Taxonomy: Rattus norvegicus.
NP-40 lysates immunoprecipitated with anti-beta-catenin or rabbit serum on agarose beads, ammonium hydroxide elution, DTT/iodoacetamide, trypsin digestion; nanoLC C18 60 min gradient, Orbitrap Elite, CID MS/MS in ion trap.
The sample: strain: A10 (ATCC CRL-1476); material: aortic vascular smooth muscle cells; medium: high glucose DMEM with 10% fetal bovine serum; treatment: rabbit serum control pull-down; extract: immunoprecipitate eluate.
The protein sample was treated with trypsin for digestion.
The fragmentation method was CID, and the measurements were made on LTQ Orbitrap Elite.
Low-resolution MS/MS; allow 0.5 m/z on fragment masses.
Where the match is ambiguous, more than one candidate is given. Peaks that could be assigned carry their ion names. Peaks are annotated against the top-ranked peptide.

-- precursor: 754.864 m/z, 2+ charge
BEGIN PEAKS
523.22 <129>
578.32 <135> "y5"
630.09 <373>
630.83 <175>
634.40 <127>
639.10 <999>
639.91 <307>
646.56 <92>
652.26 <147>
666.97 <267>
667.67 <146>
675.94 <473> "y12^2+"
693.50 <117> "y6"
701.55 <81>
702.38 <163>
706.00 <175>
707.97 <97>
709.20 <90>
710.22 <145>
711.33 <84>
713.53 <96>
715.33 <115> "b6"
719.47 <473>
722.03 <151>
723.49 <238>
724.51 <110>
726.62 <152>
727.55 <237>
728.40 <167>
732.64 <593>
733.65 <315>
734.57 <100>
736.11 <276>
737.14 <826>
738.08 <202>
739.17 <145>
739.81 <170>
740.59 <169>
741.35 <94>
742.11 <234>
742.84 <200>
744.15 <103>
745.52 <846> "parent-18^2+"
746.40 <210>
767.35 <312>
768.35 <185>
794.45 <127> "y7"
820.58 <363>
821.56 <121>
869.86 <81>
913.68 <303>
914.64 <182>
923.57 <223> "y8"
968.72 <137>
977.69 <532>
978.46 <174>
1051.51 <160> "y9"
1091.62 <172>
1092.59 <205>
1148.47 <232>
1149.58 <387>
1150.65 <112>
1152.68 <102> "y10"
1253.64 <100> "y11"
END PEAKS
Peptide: [Carbamidomethyl]-TPTTQETDGFQVK (0.70)